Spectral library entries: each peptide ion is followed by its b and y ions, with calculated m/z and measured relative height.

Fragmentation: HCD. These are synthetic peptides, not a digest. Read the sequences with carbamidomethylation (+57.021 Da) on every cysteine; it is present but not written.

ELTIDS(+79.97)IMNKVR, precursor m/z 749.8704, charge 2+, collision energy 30
175.119 (0.640)[y1] 243.134 (0.290)[b2] 274.187 (0.350)[y2] 344.182 (0.630)[b3] 516.325 (0.300)[y4] 578.283 (0.400)[y9++] 628.807 (1.000)[y10++] 647.366 (0.720)[y5]
760.450 (0.340)[y6] 927.448 (0.480)[y7] 1042.475 (0.510)[y8] 1155.559 (0.430)[y9] 1256.607 (0.270)[y10]

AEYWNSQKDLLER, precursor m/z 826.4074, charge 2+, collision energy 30
175.119 (0.310)[y1] 201.087 (0.430)[b2] 304.162 (0.130)[y2] 364.150 (0.480)[b3] 417.246 (0.160)[y3] 494.775 (0.050)[y8++] 504.233 (0.010)[b8++] 530.330 (0.430)[y4]
550.230 (0.160)[b4] 551.796 (0.260)[y9++] 644.836 (0.670)[y10++] 645.357 (0.580)[y5] 664.273 (0.070)[b5] 726.367 (1.000)[y11++] 751.305 (0.050)[b6] 773.452 (0.300)[y6]
790.889 (0.180)[y12++] 879.363 (0.020)[b7] 901.510 (0.240)[y7] 988.542 (0.600)[y8] 1102.585 (0.830)[y9] 1122.485 (0.100)[b9] 1235.569 (0.030)[b10] 1288.664 (0.270)[y10]
1348.653 (0.020)[b11] 1451.728 (0.100)[y11] 1477.696 (0.020)[b12]

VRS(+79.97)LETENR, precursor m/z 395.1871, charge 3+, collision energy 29
175.119 (0.370)[y1] 256.177 (0.200)[b2] 260.130 (0.050)[y4++] 289.162 (0.820)[y2] 418.204 (0.720)[y3] 423.175 (0.180)[b3] 519.252 (1.000)[y4] 648.295 (0.080)[y5]
665.302 (0.170)[b5]

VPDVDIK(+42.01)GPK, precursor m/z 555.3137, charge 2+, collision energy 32
197.128 (0.030)[b2] 244.166 (0.010)[y2] 301.187 (0.060)[y3] 312.155 (0.060)[b3] 471.293 (0.050)[y4] 505.779 (1.000)[y9++] 584.377 (0.060)[y5] 699.404 (0.140)[y6]
798.472 (0.150)[y7] 913.499 (0.280)[y8] 1010.552 (0.130)[y9]

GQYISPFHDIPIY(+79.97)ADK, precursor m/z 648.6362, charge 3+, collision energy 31
147.113 (0.160)[y1] 186.087 (0.880)[b2] 262.140 (0.110)[y2] 333.177 (0.100)[y3] 349.151 (0.230)[b3] 393.675 (0.120)[y6++] 576.207 (0.050)[y4] 576.260 (0.240)[y9++]
649.794 (0.110)[y10++] 689.291 (0.080)[y5] 698.321 (0.730)[y11++] 741.837 (1.000)[y12++] 786.343 (0.820)[y6] 798.379 (0.320)[y13++] 879.911 (0.660)[y14++] 899.427 (0.190)[y7]
1014.454 (0.230)[y8] 1045.474 (0.010)[b9] 1151.513 (0.140)[y9] 1298.582 (0.040)[y10] 1395.634 (0.060)[y11] 1482.667 (0.010)[y12]

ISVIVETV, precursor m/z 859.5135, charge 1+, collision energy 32
118.086 (0.045)[y1] 201.123 (0.212)[b2] 219.134 (0.227)[y2] 300.192 (1.000)[b3] 413.276 (0.500)[b4] 447.245 (0.045)[y4] 512.344 (0.121)[b5] 641.387 (0.045)[b6]

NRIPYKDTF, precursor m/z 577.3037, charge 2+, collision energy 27
166.086 (0.160)[y1] 267.134 (0.350)[y2] 271.151 (0.160)[b2] 382.161 (0.090)[y3] 384.235 (0.430)[b3] 444.240 (0.710)[b7++] 494.764 (1.000)[b8++] 510.256 (0.180)[y4]
644.352 (0.640)[b5] 770.372 (0.310)[y6] 772.446 (0.650)[b6] 887.473 (0.500)[b7]

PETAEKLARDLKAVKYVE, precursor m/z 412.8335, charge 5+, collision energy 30
148.060 (1.000)[y1] 227.103 (0.500)[b2] 247.129 (0.090)[y2] 328.150 (0.350)[b3] 371.196 (0.380)[b10+++] 385.208 (0.040)[b7++] 399.187 (0.230)[b4] 408.891 (0.050)[b11+++]
418.747 (0.040)[y7++] 431.250 (0.040)[y11+++] 451.589 (0.160)[b12+++] 475.268 (0.170)[b13+++] 508.291 (0.040)[b14+++] 511.643 (0.050)[y13+++] 528.230 (0.160)[b5] 538.287 (0.180)[y4]
550.989 (0.170)[b15+++] 556.291 (0.420)[b10++] 605.344 (0.130)[b16+++] 612.833 (0.050)[b11++] 637.356 (0.090)[y5] 638.367 (0.030)[b17+++] 646.372 (0.040)[y11++] 656.325 (0.040)[b6]
676.880 (0.080)[b12++] 708.393 (0.090)[y6] 712.399 (0.090)[b13++] 761.933 (0.060)[b14++]

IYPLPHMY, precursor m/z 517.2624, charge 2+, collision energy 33
182.081 (0.180)[y1] 277.155 (0.120)[b2] 313.122 (0.050)[y2] 379.189 (0.330)[y6++] 450.181 (0.170)[y3] 460.720 (0.040)[y7++] 547.233 (1.000)[y4] 660.317 (0.120)[y5]
757.370 (0.500)[y6] 920.433 (0.040)[y7]

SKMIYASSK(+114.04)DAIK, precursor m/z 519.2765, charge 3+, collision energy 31
147.113 (0.620)[y1] 216.134 (0.430)[b2] 260.197 (0.140)[y2] 331.234 (0.180)[y3] 347.175 (0.220)[b3] 388.219 (0.170)[y6++] 431.735 (0.270)[y7++] 446.261 (0.350)[y4]
460.259 (0.540)[b4] 467.254 (0.110)[y8++] 548.785 (0.230)[y9++] 605.327 (0.090)[y10++] 623.322 (0.450)[b5] 670.848 (0.120)[y11++] 688.399 (0.350)[y5] 694.359 (0.340)[b6]
775.431 (0.600)[y6] 781.391 (0.090)[b7] 862.463 (1.000)[y7] 933.500 (0.600)[y8] 1096.563 (0.340)[y9]

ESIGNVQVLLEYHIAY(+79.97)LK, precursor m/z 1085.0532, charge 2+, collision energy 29
260.197 (0.160)[y2] 503.227 (0.210)[y3] 574.264 (0.750)[y4] 600.299 (0.140)[b6] 687.348 (0.210)[y5] 824.407 (0.660)[y6] 827.426 (0.150)[b8] 920.474 (0.210)[y15++]
977.016 (0.240)[y16++] 987.470 (0.670)[y7] 1116.513 (0.460)[y8] 1229.597 (0.710)[y9] 1342.681 (1.000)[y10] 1441.749 (0.550)[y11]